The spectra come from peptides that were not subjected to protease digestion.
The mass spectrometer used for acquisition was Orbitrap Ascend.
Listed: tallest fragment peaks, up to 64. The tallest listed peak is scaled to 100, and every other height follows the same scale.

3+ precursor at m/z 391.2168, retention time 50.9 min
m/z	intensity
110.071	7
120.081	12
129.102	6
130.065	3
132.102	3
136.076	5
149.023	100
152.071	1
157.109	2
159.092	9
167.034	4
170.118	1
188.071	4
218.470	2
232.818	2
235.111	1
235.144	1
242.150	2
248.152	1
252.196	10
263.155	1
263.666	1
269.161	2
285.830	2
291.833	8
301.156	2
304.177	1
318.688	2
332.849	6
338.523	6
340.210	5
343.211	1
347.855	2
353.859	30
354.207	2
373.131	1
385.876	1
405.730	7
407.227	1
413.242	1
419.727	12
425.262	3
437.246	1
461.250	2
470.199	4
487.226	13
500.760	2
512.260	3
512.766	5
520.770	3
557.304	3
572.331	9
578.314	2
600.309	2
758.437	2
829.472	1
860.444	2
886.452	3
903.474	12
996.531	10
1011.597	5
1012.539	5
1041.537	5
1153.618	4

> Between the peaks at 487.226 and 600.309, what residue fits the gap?
Spacing 113.083 -> leucine or isoleucine (L/I), residue mass 113.084.

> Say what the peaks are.
132.10 = y1 +L | 269.16 = y2 +H | 425.26 = y3 +R | 572.33 = y4 +F | 343.21 = y5++ +L | 487.23 = b4 | 600.31 = b5 +L | 903.47 = b7 +FR | 520.77 = b8++ +H | 470.20 = b4-NH3 | 235.11 = b4-H2O++ | 886.45 = b7-NH3 | 512.26 = b8-NH3++ | 110.07 = immonium H | 120.08 = immonium F

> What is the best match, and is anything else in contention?
1) QRSDLFRHL	0.99